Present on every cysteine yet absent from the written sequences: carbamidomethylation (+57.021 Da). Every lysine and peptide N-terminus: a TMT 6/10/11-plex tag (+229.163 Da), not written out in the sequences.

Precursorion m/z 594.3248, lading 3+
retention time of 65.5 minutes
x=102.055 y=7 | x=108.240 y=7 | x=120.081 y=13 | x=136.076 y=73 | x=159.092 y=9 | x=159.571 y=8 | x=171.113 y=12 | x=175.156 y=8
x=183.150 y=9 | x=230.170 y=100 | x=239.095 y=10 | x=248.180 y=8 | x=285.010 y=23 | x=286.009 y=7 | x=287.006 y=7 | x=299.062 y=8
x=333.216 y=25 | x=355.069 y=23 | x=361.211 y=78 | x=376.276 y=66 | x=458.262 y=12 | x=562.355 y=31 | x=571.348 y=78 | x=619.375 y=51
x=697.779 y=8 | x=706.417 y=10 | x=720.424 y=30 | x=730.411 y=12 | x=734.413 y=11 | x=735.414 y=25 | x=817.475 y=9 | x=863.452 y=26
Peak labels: 376.276 (y1 +K) | 562.355 (y2 +W) | 619.375 (y3 +G) | 720.424 (y4 +T) | 817.475 (y5 +P) | 361.211 (b1 +M) | 458.262 (b2 +P) | 571.348 (b3 +L) | 734.413 (b4 +Y) | 863.452 (b5 +E) | 333.216 (a1) | 706.417 (a4) | 102.055 (imm E) | 136.076 (imm Y) | 159.092 (imm W) | 230.170 (intact tag)
Candidates:
1. MPLYETPTGWK - 0.99
Chemical formula: C78[13C]8H131N15[15N]2O21S; Calculated mass: 1779.9635 Da; Intensity explained: 77%; Bonds covered: 10 of 10; Order not fixed by the main ion series: none

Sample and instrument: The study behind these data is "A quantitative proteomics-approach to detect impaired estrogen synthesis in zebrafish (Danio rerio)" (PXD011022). In terms of species, the sample is from Danio rerio. The sample: material: liver; time: 21 days exposure. Cleaved with trypsin. Note that the instrument was Q Exactive.